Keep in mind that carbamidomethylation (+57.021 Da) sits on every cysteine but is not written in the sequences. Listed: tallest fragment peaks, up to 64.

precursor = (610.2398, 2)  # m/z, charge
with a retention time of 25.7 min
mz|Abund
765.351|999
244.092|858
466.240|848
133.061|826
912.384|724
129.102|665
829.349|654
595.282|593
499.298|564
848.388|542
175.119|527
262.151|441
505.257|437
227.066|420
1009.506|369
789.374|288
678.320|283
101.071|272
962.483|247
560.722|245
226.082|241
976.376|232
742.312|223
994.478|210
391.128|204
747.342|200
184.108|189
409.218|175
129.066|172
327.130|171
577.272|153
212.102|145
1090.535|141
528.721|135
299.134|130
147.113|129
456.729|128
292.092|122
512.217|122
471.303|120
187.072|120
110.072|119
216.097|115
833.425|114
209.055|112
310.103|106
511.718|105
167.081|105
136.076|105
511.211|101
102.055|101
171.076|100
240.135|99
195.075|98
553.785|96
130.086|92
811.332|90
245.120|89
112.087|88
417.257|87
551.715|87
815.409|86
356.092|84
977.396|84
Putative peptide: DQM(+15.99)SM(+15.99)EGFSR - 0.99
Mods: oxidation on M3 and oxidation on M5
Calculated monoisotopic mass: 1218.4645 Da
Precursor mass error: +0.4 ppm
Bonds covered: 8 of 9
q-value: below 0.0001
Protein match: 1-phosphatidylinositol 4,5-bisphosphate phosphodiesterase beta-3 (PLCB3, Q01970)
Location: 289-298
Neutral mass: 1218.465 Da
Order not shown by the fragments: D1-Q2
Fragment ions: 101.071 immonium Q, 102.055 immonium E, 112.087 immonium R-NH3, 175.119 y1, 216.097 a2, 226.082 b2-H2O, 227.066 b2-NH3, 244.092 b2, 262.151 y2, 327.130 b3-CH4SO, 391.128 b3, 409.218 y3, 466.240 y4, 577.272 y5-H2O, 595.282 y5, 678.320 y6-CH4SO, 742.312 y6, 765.351 y7-CH4SO, 811.332 y7-H2O, 829.349 y7, 912.384 y8-CH4SO, 976.376 y8

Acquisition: The specimen is from Homo sapiens. The sample: strain: VCaP; material: prostate cancer cell line. The proteins were cleaved with trypsin. Note that the data were acquired on Q Exactive Plus with HCD fragmentation.